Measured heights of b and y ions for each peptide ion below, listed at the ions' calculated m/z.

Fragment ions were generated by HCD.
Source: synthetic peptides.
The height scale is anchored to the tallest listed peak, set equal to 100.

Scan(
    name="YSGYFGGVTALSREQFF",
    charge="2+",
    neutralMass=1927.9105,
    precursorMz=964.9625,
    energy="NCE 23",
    mzs=np.array([166.0863,251.1026,308.1241,313.1547,441.2133,471.1874,570.2559,618.2559,675.2773,726.3569,729.8724,732.2988,744.8595,808.8888,811.4041,813.3890,831.3672,839.9149,882.4230,883.4308,926.4730,932.4149,997.5101,1003.4520,1098.5579,1116.5360,1197.6262,1203.5681,1254.6477,1311.6692,1359.6692,1458.7375,1488.7118,1616.7704]),
    intensities=np.array([6,8,17,31,11,26,8,28,9,19,12,5,4,99,9,78,43,28,86,9,46,12,41,15,100,21,14,7,27,68,13,39,9,11]),
    label=["y(1)","b(2)","b(3)","y(2)","y(3)","b(4)","y(4)","b(5)","b(6)","y(5)","y(13)^2+","b(7)","b(14)^2+","b(15)^2+","y(14)^2+","y(6)","b(8)","y(15)^2+","b(16)^2+","y(16)^2+","y(7)","b(9)","y(8)","b(10)","y(9)","b(11)","y(10)","b(12)","y(11)","y(12)","b(13)","y(13)","b(14)","b(15)"]
)

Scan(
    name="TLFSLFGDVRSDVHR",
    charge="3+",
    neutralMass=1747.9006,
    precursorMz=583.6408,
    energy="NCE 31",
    mzs=np.array([175.1190,215.1390,362.2074,411.2463,434.7410,449.2395,520.7653,594.2994,650.8415,694.3575,767.8917,769.4064,824.4337]),
    intensities=np.array([6,17,2,6,21,1,4,16,13,38,100,1,3]),
    label=["y(1)","b(2)","b(3)","y(3)","y(7)^2+","b(4)","y(9)^2+","y(10)^2+","y(11)^2+","y(12)^2+","y(13)^2+","y(6)","y(14)^2+"]
)

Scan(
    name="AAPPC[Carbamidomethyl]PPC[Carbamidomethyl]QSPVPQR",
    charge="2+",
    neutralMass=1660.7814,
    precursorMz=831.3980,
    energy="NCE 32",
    mzs=np.array([143.0815,175.1190,240.1343,303.1775,337.1870,400.2303,497.2177,534.7664,583.2928,594.2704,596.3515,663.3081,683.3835,711.8345,760.3608,795.8794,811.4421,971.4727,1066.4445,1068.5255,1165.5782,1325.6089,1422.6616,1519.7145]),
    intensities=np.array([1,1,1,1,1,4,1,1,14,1,1,4,1,4,100,1,1,1,1,3,14,2,4,1]),
    label=["b(2)","y(1)","b(3)","y(2)","b(4)","y(3)","b(5)","y(9)^2+","y(10)^2+","b(6)","y(5)","y(11)^2+","y(6)","y(12)^2+","y(13)^2+","y(14)^2+","y(7)","y(8)","b(10)","y(9)","y(10)","y(11)","y(12)","y(13)"]
)

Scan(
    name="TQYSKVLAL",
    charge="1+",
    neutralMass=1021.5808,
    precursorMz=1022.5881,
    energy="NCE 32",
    mzs=np.array([230.1135,393.1768,480.2089,543.3865,608.3038,707.3723,820.4564,891.4935]),
    intensities=np.array([67,46,23,8,37,100,51,31]),
    label=["b(2)","b(3)","b(4)","y(5)","b(5)","b(6)","b(7)","b(8)"]
)

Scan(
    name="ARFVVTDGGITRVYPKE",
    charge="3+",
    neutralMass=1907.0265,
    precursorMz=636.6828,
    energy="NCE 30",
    mzs=np.array([148.0604,187.1077,228.1455,276.1554,337.7029,373.2082,375.2139,395.2163,396.2242,423.7271,446.7480,452.2378,474.2823,503.2900,508.7798,531.8007,536.2715,559.3036,560.3115,573.3508,617.8250,635.3399,637.3542,668.3488,674.3984,686.8884,717.8830,767.4172,768.4201,789.4254,791.4410,816.9465,840.9514,846.4468,880.9940,892.4887,903.4683,1016.5524,1062.5942]),
    intensities=np.array([12,1,2,5,2,20,1,2,1,1,1,2,6,1,1,1,2,1,12,9,1,1,80,2,3,26,1,2,100,15,1,2,1,3,14,5,9,1,1]),
    label=["y(1)","y(3)^2+","b(2)","y(2)","b(6)^2+","y(3)","b(3)","b(7)^2+","y(6)^2+","b(8)^2+","y(7)^2+","b(9)^2+","b(4)","y(8)^2+","b(10)^2+","y(9)^2+","y(4)","b(11)^2+","y(10)^2+","b(5)","y(11)^2+","y(5)","b(12)^2+","y(12)^2+","b(6)","b(13)^2+","y(13)^2+","y(14)^2+","b(14)^2+","b(7)","y(6)","b(15)^2+","y(15)^2+","b(8)","b(16)^2+","y(7)","b(9)","b(10)","y(9)"]
)

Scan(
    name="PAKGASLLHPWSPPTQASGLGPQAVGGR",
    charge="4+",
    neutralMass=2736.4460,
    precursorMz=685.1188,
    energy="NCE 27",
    mzs=np.array([169.0972,175.1190,232.1404,289.1619,297.1921,342.6930,371.2037,388.2303,425.2507,427.7458,438.2585,448.2471,456.2565,459.2674,480.5980,499.7725,514.2805,535.2911,556.9667,580.6458,587.3260,599.3204,609.6564,623.3406,628.6636,666.3583,667.3414,671.8669,684.3787,685.3654,720.3933,741.4002,760.4026,770.9172,784.0816,834.9465,854.4843,870.4650,875.5098,911.5057,913.9810,942.4918,998.5378,999.0338,1000.5085,1027.5446,1069.5748,1245.6738]),
    intensities=np.array([2,1,1,7,1,12,8,4,1,2,1,2,2,5,1,1,3,1,2,9,2,1,2,13,4,2,2,2,22,100,1,28,1,5,1,7,3,4,2,5,2,11,5,3,1,3,2,1]),
    label=["b(2)","y(1)","y(2)","y(3)","b(3)","y(7)^2+","y(8)^2+","y(4)","b(5)","y(9)^2+","b(9)^2+","b(13)^3+","y(10)^2+","y(5)","b(14)^3+","y(11)^2+","b(15)^3+","y(12)^2+","b(16)^3+","b(17)^3+","y(6)","y(13)^2+","b(18)^3+","b(12)^2+","b(19)^3+","b(20)^3+","y(20)^3+","b(13)^2+","y(7)","b(21)^3+","b(14)^2+","y(8)","b(23)^3+","b(15)^2+","b(24)^3+","b(16)^2+","y(9)","b(17)^2+","b(9)","y(10)","b(18)^2+","b(19)^2+","y(11)","b(20)^2+","y(20)^2+","b(21)^2+","y(12)","b(12)"]
)

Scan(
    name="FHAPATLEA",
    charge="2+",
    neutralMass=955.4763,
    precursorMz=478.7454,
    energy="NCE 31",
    mzs=np.array([219.0975,262.6344,285.1346,313.1583,332.1816,356.1717,369.7003,524.2616,625.3093,738.3933,867.4359]),
    intensities=np.array([18,1,45,4,3,100,4,19,80,65,8]),
    label=["y(2)","b(5)^2+","b(2)","b(6)^2+","y(3)","b(3)","b(7)^2+","b(5)","b(6)","b(7)","b(8)"]
)

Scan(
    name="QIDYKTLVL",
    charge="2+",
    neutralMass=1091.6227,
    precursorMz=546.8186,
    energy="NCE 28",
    mzs=np.array([132.1019,231.1703,242.1499,357.1768,431.7371,481.2713,573.3970,736.4603,749.3828,851.4873,862.4669,961.5353,964.5714]),
    intensities=np.array([100,62,24,9,5,15,22,20,4,76,21,12,5]),
    label=["y(1)","y(2)","b(2)","b(3)","b(7)^2+","b(8)^2+","y(5)","y(6)","b(6)","y(7)","b(7)","b(8)","y(8)"]
)

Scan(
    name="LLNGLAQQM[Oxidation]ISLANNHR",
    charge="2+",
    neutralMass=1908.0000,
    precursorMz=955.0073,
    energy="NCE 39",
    mzs=np.array([175.1190,227.1754,312.1779,341.2183,398.2398,426.2208,540.2637,611.3008,724.3849,811.4169,924.5010,1071.5364,1199.5950]),
    intensities=np.array([85,37,34,6,38,20,36,54,34,100,50,7,6]),
    label=["y(1)","b(2)","y(2)","b(3)","b(4)","y(3)","y(4)","y(5)","y(6)","y(7)","y(8)","y(9)","y(10)"]
)

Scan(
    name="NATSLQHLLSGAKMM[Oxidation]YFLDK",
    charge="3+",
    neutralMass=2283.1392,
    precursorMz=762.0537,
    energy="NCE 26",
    mzs=np.array([147.1128,186.0873,262.1397,287.1350,374.1670,375.2238,487.2511,522.2922,546.2668,653.8121,685.3555,710.3542,726.8850,752.3686,766.8962,832.3909,835.4257,899.4550,955.9970,963.4315,999.5130,1050.0369,1069.5240,1091.5264,1193.6273,1219.5850,1306.6171]),
    intensities=np.array([17,53,15,17,2,8,3,4,2,4,7,4,4,4,4,4,36,25,29,9,69,100,15,16,7,3,4]),
    label=["y(1)","b(2)","y(2)","b(3)","b(4)","y(3)","b(5)","y(4)","y(8)^2+","y(11)^2+","y(5)","y(12)^2+","b(14)^2+","b(7)","y(13)^2+","y(6)","y(14)^2+","y(15)^2+","y(16)^2+","y(7)","y(17)^2+","y(18)^2+","b(19)^2+","y(8)","b(12)","y(10)","y(11)"]
)

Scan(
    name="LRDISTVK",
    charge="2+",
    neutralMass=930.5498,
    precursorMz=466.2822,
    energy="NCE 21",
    mzs=np.array([147.1128,246.1812,270.1924,343.6952,347.2289,385.2194,393.2294,409.7402,434.2609,498.3035,547.3450,585.3355,662.3719,686.3832,785.4516]),
    intensities=np.array([100,19,8,2,4,24,3,2,4,5,17,4,8,33,75]),
    label=["y(1)","y(2)","b(2)","b(6)^2+","y(3)","b(3)","b(7)^2+","y(7)^2+","y(4)","b(4)","y(5)","b(5)","y(6)","b(6)","b(7)"]
)

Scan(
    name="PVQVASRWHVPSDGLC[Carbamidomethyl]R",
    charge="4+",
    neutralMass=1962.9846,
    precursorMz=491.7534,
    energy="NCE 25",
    mzs=np.array([175.1190,197.1284,224.6205,253.1312,310.6447,325.1870,335.1496,354.5262,369.7165,387.5490,402.6871,419.8999,424.2554,448.2337,448.9106,452.2213,462.7561,487.2529,495.2926,505.2551,506.2600,531.2856,547.2756,580.8198,582.3246,589.9618,597.2983,620.2820,622.9846,672.8622,707.3141,730.3757,758.8864,770.8755,804.3669,820.4097,924.5050,1061.5640]),
    intensities=np.array([1,6,1,1,1,3,4,7,1,8,100,1,1,2,4,4,1,28,1,10,4,67,1,28,1,9,1,9,7,1,12,1,2,2,25,1,3,2]),
    label=["y(1)","b(2)","y(3)^2+","y(4)^2+","y(5)^2+","b(3)","y(2)","b(9)^3+","b(7)^2+","b(10)^3+","y(7)^2+","b(11)^3+","b(4)","y(3)","b(12)^3+","y(8)^2+","b(8)^2+","b(13)^3+","b(5)","y(4)","b(14)^3+","b(9)^2+","y(14)^3+","b(10)^2+","b(6)","y(15)^3+","b(16)^3+","y(5)","y(16)^3+","b(12)^2+","y(6)","b(13)^2+","b(14)^2+","y(13)^2+","y(7)","y(14)^2+","b(8)","b(9)"]
)

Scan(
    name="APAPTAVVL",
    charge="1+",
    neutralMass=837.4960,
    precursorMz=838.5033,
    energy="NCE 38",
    mzs=np.array([169.0972,231.1703,240.1343,337.1870,438.2347,509.2718,599.3763,608.3402,707.4086]),
    intensities=np.array([100,17,48,11,58,31,10,21,3]),
    label=["b(2)","y(2)","b(3)","b(4)","b(5)","b(6)","y(6)","b(7)","b(8)"]
)

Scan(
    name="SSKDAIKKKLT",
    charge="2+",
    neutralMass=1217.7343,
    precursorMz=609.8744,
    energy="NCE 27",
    mzs=np.array([120.0655,175.0713,233.1496,303.1663,361.2445,418.1932,458.7949,489.2303,489.3395,493.8033,522.8424,550.3453,566.3585,602.3144,617.4344,730.4094,730.5186,801.5557,858.5043,916.5826,986.5993]),
    intensities=np.array([1,2,8,3,10,12,2,6,9,31,19,100,6,11,10,2,4,7,7,11,6]),
    label=["y(1)","b(2)","y(2)","b(3)","y(3)","b(4)","y(8)^2+","b(5)","y(4)","b(9)^2+","y(9)^2+","b(10)^2+","y(10)^2+","b(6)","y(5)","b(7)","y(6)","y(7)","b(8)","y(8)","b(9)"]
)